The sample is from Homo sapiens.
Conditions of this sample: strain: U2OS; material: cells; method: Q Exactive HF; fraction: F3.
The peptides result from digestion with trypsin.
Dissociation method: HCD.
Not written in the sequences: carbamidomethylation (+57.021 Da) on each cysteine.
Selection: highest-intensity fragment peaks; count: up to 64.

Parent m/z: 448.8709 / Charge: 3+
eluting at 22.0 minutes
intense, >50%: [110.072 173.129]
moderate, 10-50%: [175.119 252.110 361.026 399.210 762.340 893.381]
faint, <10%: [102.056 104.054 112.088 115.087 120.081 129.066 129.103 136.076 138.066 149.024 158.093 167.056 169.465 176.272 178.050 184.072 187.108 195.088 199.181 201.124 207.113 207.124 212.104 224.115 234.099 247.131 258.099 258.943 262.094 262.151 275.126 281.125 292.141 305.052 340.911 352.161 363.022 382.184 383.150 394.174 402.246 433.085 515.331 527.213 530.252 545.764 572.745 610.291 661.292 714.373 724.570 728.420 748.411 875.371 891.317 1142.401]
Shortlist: {"SLGGHMTMMHSR": 0.99}
Mods: none
Calculated mass: 1343.5897 Da
Mass error: +0.9 ppm
Matched intensity: 70%
Fragment annotation:
104.054  immonium M
110.072  immonium H
112.088  immonium R-NH3
158.093  y1-NH3
173.129  a2
175.119  y1
195.088  int(GH)
201.124  b2
252.110  int(GGH)
262.151  y2
382.184  y3-NH3
383.150  int(GGHM)
399.210  y3
530.252  y4
572.745  y10++
661.292  y5
762.340  y6
875.371  y7-H2O
893.381  y7